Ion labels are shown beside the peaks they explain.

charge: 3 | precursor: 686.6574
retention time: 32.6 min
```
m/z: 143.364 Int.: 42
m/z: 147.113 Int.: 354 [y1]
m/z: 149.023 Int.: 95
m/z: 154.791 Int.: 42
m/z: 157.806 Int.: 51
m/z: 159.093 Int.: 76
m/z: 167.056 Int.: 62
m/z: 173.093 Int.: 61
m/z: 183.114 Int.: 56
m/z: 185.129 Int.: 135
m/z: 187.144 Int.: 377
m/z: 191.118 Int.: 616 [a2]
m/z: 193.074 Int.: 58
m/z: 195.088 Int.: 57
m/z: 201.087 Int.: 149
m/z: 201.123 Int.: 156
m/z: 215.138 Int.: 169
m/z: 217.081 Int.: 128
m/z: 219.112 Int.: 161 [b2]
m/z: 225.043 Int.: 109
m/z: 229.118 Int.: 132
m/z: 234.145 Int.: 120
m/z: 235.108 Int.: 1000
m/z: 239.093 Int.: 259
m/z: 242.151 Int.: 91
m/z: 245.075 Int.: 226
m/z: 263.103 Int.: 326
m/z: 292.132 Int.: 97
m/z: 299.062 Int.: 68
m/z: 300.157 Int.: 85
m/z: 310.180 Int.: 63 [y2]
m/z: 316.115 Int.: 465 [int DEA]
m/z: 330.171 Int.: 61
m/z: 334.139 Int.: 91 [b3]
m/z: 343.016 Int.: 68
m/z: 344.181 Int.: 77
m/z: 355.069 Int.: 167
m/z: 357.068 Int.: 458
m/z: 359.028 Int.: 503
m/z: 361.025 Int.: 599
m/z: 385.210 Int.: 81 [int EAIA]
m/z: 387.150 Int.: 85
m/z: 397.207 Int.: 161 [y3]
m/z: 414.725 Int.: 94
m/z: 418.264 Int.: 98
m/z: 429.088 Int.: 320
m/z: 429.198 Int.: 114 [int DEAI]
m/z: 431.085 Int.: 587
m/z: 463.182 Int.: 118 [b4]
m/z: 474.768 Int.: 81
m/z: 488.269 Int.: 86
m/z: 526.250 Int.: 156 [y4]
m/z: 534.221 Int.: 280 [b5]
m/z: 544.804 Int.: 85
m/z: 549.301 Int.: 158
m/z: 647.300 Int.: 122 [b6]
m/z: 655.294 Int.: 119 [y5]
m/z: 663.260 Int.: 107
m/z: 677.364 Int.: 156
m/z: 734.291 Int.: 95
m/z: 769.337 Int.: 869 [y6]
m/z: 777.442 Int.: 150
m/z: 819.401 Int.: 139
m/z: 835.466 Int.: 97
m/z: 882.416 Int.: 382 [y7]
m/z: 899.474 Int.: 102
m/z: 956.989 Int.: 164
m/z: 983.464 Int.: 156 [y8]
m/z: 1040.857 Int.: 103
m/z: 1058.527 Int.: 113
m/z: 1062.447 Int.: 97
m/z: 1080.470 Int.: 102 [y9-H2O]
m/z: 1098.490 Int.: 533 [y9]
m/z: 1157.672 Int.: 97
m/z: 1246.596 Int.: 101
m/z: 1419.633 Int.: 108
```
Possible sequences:
1. AFDEAIAELDTLNEESYK [99%]
PTMs: none | Precursor error: +1.3 ppm | Explained intensity: 34% | From protein: 14-3-3 protein beta/alpha (YWHAB, P31946) | Protein's organism: Homo sapiens | Residues whose order the peaks leave open: A1-F2, A7-L9

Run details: The sample originates from Homo sapiens. Experimental condition: run type: fraction series; strain: Hep3B; material: cells; health: hepatocellular carcinoma; method: Q Exactive, data-dependent LC-MS/MS; fraction: fraction 23. Fragmentation | HCD.